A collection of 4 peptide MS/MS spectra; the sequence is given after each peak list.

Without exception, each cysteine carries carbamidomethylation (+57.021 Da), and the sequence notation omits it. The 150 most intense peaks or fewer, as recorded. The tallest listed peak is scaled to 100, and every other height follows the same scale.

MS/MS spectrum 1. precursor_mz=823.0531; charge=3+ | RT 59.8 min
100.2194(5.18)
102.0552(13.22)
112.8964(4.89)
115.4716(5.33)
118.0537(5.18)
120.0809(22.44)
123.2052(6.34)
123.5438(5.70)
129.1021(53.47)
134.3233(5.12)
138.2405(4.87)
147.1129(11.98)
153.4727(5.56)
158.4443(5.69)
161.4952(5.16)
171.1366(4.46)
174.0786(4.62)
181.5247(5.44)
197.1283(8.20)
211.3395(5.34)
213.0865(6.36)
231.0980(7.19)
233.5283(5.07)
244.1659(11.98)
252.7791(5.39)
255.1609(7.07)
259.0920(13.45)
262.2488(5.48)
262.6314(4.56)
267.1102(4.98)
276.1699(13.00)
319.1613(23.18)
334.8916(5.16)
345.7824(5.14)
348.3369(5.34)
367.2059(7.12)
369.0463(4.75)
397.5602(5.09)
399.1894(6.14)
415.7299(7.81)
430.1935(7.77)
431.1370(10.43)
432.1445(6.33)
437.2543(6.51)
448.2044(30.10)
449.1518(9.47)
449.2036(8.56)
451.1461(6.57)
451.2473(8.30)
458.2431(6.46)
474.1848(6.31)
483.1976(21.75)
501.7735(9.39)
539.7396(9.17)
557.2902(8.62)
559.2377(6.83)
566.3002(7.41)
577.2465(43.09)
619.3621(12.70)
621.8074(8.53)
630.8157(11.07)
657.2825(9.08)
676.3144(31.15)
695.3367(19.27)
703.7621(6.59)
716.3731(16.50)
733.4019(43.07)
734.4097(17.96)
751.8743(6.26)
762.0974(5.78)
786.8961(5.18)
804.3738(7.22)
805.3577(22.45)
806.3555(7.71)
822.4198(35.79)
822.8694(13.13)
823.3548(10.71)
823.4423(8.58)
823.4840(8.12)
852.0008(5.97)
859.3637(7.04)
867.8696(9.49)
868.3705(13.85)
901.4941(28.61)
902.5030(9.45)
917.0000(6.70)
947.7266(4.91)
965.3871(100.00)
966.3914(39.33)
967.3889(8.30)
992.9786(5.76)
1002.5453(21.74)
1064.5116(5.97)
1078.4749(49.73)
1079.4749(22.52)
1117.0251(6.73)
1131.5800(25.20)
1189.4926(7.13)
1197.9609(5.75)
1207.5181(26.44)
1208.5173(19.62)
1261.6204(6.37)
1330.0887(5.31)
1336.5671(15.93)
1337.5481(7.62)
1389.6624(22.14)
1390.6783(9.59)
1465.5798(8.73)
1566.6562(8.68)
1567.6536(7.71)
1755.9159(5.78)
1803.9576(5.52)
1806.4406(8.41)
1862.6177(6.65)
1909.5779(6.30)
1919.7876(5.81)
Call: KFPVFNPATEEELCQ[+0.9840]VEEGDK
Estimated probability: 0.99
Theoretical neutral mass: 2466.1261 Da
Explained intensity: 71%
Protein's organism: Homo sapiens
Neutral mass: 2466.137 Da
Fragment matches:
| m/z | ion |
|---|---|
| 102.0552 | Imm-E |
| 120.0809 | Imm-F |
| 129.1021 | y1-H2O |
| 147.1129 | y1 |
| 197.1283 | internal-PV |
| 213.0865 | internal-TE-H2O |
| 231.0980 | internal-TE |
| 259.0920 | internal-EE |
| 276.1699 | b2 |
| 319.1613 | y3 |
| 367.2059 | b6++ |
| 399.1894 | internal-PATE |
| 415.7299 | b7++ |
| 430.1935 | y4-H2O |
| 448.2044 | y4 |
| 449.2036 | y4 isotope |
| 451.2473 | b8++ |
| 458.2431 | internal-PVFN |
| 474.1848 | y8-H2O++ |
| 483.1976 | y8++ |
| 501.7735 | b9++ |
| 539.7396 | y9++ |
| 557.2902 | b10-H2O++ |
| 559.2377 | y5-H2O |
| 566.3002 | b10++ |
| 577.2465 | y5 |
| 619.3621 | b5 |
| 621.8074 | b11-H2O++ |
| 630.8157 | b11++ |
| 676.3144 | y6 |
| 695.3367 | b12++ |
| 716.3731 | b6-NH3 |
| 733.4019 | b6 |
| 734.4097 | b6 isotope |
| 751.8743 | b13++ |
| 805.3577 | y7 |
| 806.3555 | y7 isotope |
| 859.3637 | y15-NH3++ |
| 867.8696 | y15++ |
| 868.3705 | y15++ isotope |
| 901.4941 | b8 |
| 902.5030 | b8 isotope |
| 965.3871 | y8 |
| 966.3914 | y8 isotope |
| 967.3889 | y8 2nd isotope |
| 1002.5453 | b9 |
| 1078.4749 | y9 |
| 1079.4749 | y9 isotope |
| 1131.5800 | b10 |
| 1189.4926 | y10-H2O |
| 1207.5181 | y10 |
| 1208.5173 | y10 isotope |
| 1336.5671 | y11 |
| 1389.6624 | b12 |
| 1465.5798 | y12 |
| 1566.6562 | y13 |
| 1567.6536 | y13 isotope |

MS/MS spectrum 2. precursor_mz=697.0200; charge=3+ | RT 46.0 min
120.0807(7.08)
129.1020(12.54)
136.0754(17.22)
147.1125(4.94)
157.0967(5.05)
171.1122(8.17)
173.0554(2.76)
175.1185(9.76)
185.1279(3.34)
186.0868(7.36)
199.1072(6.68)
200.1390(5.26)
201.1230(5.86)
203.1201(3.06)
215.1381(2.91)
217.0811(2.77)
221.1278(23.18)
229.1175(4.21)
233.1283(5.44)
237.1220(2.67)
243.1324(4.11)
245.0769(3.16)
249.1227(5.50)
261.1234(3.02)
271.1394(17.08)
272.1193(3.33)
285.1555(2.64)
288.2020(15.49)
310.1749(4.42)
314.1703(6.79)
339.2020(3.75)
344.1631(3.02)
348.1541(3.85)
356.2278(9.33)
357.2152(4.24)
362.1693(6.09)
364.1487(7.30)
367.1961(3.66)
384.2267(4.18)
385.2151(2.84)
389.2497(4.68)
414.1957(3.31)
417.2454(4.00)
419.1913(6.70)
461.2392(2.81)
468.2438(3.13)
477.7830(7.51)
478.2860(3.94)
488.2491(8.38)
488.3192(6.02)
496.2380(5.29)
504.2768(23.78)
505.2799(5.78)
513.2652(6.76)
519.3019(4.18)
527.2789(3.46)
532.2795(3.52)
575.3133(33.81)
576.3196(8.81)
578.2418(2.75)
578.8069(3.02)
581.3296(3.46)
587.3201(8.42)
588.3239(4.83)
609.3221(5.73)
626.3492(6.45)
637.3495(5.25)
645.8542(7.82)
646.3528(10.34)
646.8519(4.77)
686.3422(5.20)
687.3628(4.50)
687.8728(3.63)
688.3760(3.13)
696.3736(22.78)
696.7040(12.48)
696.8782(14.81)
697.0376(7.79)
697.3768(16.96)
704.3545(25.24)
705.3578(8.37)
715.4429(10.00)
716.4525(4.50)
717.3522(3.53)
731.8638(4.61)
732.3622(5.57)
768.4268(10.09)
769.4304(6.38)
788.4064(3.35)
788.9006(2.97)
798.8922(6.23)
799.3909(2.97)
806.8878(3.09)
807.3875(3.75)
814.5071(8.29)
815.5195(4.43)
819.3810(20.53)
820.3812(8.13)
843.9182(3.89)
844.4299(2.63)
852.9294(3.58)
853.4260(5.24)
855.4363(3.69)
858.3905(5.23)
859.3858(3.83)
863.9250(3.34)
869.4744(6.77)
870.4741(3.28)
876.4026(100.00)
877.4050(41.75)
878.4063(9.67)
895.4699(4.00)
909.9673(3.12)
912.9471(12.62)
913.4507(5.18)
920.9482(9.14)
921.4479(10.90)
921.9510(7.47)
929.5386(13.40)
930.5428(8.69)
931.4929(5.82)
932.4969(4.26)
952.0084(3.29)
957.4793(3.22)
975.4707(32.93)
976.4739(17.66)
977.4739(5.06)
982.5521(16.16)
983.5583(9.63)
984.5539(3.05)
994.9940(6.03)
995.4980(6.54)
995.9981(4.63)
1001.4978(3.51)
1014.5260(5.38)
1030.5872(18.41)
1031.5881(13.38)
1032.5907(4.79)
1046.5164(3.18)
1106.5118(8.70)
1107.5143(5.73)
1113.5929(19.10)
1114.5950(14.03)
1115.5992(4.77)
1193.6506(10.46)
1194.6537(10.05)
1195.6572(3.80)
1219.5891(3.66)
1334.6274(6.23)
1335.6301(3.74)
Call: VGNIEIKDLMVGDEASELR selected as M+1
Estimated probability: 0.90
Theoretical neutral mass: 2087.0569 Da
Explained intensity: 54%
Protein's organism: Homo sapiens
Neutral mass: 2088.038 Da (M+1 peak)
Fragment matches:
| m/z | ion |
|---|---|
| 129.1020 | a2 |
| 157.0967 | b2 |
| 173.0554 | internal-GD |
| 175.1185 | y1 |
| 201.1230 | internal-DL-CO |
| 215.1381 | internal-IE-CO |
| 217.0811 | internal-SE |
| 229.1175 | internal-DL |
| 243.1324 | internal-IE |
| 245.0769 | internal-DE |
| 271.1394 | b3 |
| 285.1555 | internal-GNI |
| 288.2020 | y2 |
| 356.2278 | a4 |
| 357.2152 | internal-IKD |
| 367.1961 | b4-NH3 |
| 384.2267 | b4 |
| 414.1957 | internal-GNIE |
| 417.2454 | y3 |
| 488.2491 | internal-KDLM |
| 496.2380 | b5-NH3 |
| 504.2768 | y4 |
| 505.2799 | y4 isotope |
| 513.2652 | b5 |
| 575.3133 | y5 |
| 576.3196 | y5 isotope |
| 609.3221 | b6-NH3 |
| 626.3492 | b6 |
| 686.3422 | y6-H2O |
| 704.3545 | y6 |
| 705.3578 | y6 isotope |
| 731.8638 | y13++ |
| 732.3622 | y13++ isotope |
| 788.4064 | y14++ |
| 819.3810 | y7 |
| 820.3812 | y7 isotope |
| 843.9182 | y15-H2O++ |
| 852.9294 | y15++ |
| 853.4260 | y15++ isotope |
| 858.3905 | y8-H2O |
| 869.4744 | b8 |
| 870.4741 | b8 isotope |
| 876.4026 | y8 |
| 877.4050 | y8 isotope |
| 878.4063 | y8 2nd isotope |
| 957.4793 | b18++ |
| 975.4707 | y9 |
| 976.4739 | y9 isotope |
| 977.4739 | y9 2nd isotope |
| 982.5521 | b9 |
| 983.5583 | b9 isotope |
| 984.5539 | b9 2nd isotope |
| 994.9940 | y18++ |
| 995.4980 | y18++ isotope |
| 995.9981 | y18++ 2nd isotope |
| 1106.5118 | y10 |
| 1107.5143 | y10 isotope |
| 1113.5929 | b10 |
| 1114.5950 | b10 isotope |
| 1115.5992 | b10 2nd isotope |
| 1219.5891 | y11 |
| 1334.6274 | y12 |
| 1335.6301 | y12 isotope |
Probably co-isolated: TPYTDVNIVTIR (2+), giving b2 199.1072, b3 362.1693, y3 389.2497, y4 488.3192, b5 578.2418, y6 715.4429, y7 814.5071, y8 929.5386, y9 1030.5872, y10 1193.6506

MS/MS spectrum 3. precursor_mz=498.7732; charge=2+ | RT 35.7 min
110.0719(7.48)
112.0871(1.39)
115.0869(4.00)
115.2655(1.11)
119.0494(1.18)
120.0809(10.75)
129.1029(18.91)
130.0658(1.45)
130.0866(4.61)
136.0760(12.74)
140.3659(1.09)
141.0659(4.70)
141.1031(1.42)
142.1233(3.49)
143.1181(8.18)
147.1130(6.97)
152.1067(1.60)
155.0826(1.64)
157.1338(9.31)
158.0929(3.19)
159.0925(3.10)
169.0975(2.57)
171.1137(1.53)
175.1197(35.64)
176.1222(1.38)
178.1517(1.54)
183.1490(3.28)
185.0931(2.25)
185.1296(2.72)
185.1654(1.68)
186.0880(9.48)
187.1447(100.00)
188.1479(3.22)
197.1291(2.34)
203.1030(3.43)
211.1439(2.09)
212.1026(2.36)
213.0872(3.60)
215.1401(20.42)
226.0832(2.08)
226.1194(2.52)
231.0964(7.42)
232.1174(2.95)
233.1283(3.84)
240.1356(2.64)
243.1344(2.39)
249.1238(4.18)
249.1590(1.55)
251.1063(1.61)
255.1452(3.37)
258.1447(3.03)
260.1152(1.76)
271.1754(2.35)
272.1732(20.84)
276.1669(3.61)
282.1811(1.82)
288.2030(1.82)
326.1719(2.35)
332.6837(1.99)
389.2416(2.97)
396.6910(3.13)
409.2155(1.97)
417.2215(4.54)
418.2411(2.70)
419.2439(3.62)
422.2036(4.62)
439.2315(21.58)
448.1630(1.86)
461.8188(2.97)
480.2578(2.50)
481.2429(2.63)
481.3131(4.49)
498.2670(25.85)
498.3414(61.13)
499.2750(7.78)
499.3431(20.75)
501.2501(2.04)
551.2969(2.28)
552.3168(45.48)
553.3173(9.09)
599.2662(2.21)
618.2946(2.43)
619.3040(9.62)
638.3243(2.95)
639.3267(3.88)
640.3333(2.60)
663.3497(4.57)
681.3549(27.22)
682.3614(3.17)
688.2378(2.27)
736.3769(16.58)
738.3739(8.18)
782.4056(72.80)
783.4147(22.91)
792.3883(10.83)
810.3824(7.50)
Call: TLTELYTR
Estimated probability: 0.99
Theoretical neutral mass: 995.5288 Da
Explained intensity: 51%
Protein's organism: Homo sapiens
Neutral mass: 995.532 Da
Fragment matches:
| m/z | ion |
|---|---|
| 112.0871 | Imm-R-NH3 |
| 136.0760 | Imm-Y |
| 158.0929 | y1-NH3 |
| 175.1197 | y1 |
| 176.1222 | y1 isotope |
| 187.1447 | a2 |
| 188.1479 | a2 isotope |
| 197.1291 | b2-H2O |
| 203.1030 | internal-TE-CO |
| 213.0872 | internal-TE-H2O |
| 215.1401 | b2 |
| 231.0964 | internal-TE |
| 243.1344 | internal-EL |
| 276.1669 | y2 |
| 422.2036 | y3-NH3 |
| 439.2315 | y3 |
| 552.3168 | y4 |
| 553.3173 | y4 isotope |
| 663.3497 | y5-H2O |
| 681.3549 | y5 |
| 682.3614 | y5 isotope |
| 782.4056 | y6 |
| 783.4147 | y6 isotope |

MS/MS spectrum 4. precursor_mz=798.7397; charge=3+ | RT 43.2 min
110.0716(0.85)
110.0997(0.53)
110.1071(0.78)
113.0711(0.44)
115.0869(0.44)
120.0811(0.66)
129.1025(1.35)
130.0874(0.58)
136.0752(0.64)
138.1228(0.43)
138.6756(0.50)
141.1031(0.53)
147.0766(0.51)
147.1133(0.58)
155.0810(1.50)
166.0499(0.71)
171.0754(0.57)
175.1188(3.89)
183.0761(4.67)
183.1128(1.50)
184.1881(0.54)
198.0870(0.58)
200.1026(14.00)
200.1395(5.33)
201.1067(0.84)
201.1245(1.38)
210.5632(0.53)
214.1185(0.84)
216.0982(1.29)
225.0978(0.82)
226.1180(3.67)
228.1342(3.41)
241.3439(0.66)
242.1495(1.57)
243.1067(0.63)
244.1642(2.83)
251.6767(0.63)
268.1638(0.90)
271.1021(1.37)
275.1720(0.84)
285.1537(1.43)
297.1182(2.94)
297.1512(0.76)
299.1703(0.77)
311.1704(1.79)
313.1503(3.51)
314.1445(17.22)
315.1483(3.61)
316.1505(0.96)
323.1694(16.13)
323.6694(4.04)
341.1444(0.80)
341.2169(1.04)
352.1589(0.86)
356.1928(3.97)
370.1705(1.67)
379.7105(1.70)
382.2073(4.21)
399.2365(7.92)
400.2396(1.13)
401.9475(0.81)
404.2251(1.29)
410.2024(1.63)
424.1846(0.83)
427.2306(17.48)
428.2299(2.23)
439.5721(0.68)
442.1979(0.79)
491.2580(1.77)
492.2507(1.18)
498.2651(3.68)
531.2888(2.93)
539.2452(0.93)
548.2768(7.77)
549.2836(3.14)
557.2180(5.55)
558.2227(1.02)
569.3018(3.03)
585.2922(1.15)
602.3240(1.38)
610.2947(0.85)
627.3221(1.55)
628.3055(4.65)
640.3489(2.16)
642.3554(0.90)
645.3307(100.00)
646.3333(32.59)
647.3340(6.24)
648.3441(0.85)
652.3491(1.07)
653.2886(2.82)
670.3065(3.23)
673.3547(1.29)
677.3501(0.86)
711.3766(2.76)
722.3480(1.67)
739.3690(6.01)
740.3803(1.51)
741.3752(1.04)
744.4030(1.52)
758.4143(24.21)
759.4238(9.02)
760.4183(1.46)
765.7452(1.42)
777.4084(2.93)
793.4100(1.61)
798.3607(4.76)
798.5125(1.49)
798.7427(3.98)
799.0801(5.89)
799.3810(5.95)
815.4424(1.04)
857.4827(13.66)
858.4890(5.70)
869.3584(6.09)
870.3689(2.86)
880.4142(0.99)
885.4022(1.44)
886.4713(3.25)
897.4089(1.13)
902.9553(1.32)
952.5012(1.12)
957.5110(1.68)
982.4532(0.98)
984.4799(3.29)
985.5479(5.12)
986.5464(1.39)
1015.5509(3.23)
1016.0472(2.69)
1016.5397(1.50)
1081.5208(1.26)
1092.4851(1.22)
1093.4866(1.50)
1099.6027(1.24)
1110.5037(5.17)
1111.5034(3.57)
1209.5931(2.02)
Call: AQNLPQSPENTDLQVIPGSQTR selected as M+1
Estimated probability: 0.90
Theoretical neutral mass: 2392.1983 Da
Explained intensity: 73%
Protein's organism: Homo sapiens
Neutral mass: 2393.197 Da (M+1 peak)
Fragment matches:
| m/z | ion |
|---|---|
| 155.0810 | internal-PG |
| 175.1188 | y1 |
| 183.0761 | b2-NH3 |
| 198.0870 | internal-QS-H2O |
| 200.1026 | b2 |
| 200.1395 | internal-NL-CO |
| 201.1067 | b2 isotope |
| 216.0982 | internal-QS |
| 226.1180 | internal-PQ |
| 228.1342 | internal-NL |
| 242.1495 | internal-LQ |
| 243.1067 | internal-QN |
| 268.1638 | internal-IPG |
| 297.1182 | b3-NH3 |
| 313.1503 | internal-PQS |
| 314.1445 | b3 |
| 315.1483 | b3 isotope |
| 316.1505 | b3 2nd isotope |
| 323.1694 | y6++ |
| 323.6694 | y6++ isotope |
| 341.1444 | internal-PEN |
| 341.2169 | internal-LQV |
| 356.1928 | internal-QNL |
| 370.1705 | internal-PGSQ |
| 379.7105 | y7++ |
| 399.2365 | a4 |
| 400.2396 | a4 isotope |
| 404.2251 | y3 |
| 410.2024 | b4-NH3 |
| 427.2306 | b4 |
| 428.2299 | b4 isotope |
| 491.2580 | y4 |
| 539.2452 | internal-PQSPE |
| 548.2768 | y5 |
| 549.2836 | y5 isotope |
| 557.2180 | internal-PENTD |
| 558.2227 | internal-PENTD isotope |
| 627.3221 | y6-H2O |
| 628.3055 | y6-NH3 |
| 645.3307 | y6 |
| 646.3333 | y6 isotope |
| 647.3340 | y6 2nd isotope |
| 653.2886 | internal-PQSPEN |
| 670.3065 | internal-PENTDL |
| 711.3766 | a7 |
| 722.3480 | b7-NH3 |
| 739.3690 | b7 |
| 758.4143 | y7 |
| 759.4238 | y7 isotope |
| 857.4827 | y8 |
| 858.4890 | y8 isotope |
| 985.5479 | y9 |
| 986.5464 | y9 isotope |

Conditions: The sample material stems from Homo sapiens. Protein cleavage by trypsin. Precursor fragmentation: HCD.